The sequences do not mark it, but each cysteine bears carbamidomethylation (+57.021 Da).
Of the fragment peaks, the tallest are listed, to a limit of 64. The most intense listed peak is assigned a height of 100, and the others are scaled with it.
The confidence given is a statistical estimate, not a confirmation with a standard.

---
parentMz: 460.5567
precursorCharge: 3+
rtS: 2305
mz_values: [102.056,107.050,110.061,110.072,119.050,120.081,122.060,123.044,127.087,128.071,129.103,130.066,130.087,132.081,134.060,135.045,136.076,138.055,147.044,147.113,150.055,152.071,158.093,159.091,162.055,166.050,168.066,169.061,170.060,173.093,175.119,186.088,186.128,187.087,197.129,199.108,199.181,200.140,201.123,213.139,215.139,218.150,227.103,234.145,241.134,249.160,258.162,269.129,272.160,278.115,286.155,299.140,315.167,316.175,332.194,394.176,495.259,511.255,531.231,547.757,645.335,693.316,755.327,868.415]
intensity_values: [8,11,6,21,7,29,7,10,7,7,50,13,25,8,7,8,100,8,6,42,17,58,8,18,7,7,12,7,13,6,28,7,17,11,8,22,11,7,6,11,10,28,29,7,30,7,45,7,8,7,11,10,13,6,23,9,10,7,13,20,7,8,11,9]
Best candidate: WVPEISHHCSK
Reliability: near certain
Not ruled out: n/a
Modified residues: only the fixed ones
Calculated mass: 1378.6452 Da
Precursor mass error: +2.2 ppm
Share of listed intensity explained: 29%
Protein match: Cell division control protein 42 homolog (cdc-42, Q05062)
Neutral mass: 1378.648 Da
Marked peaks: 129.103 [y1-H2O] | 258.162 [a2] | 147.113 [y1] | 130.087 [y1-NH3] | 110.072 [Imm-H] | 547.757 [y9++] | 159.091 [Imm-W] | 531.231 [y4] | 755.327 [y6] | 286.155 [b2] | 868.415 [y7] | 394.176 [y3] | 102.056 [Imm-E] | 234.145 [y2]

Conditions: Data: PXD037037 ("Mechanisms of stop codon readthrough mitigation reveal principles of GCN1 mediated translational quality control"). Species listed for the study: Caenorhabditis elegans and Homo sapiens. Enzyme used for proteolysis: trypsin. Setup: Q Exactive HF, HCD.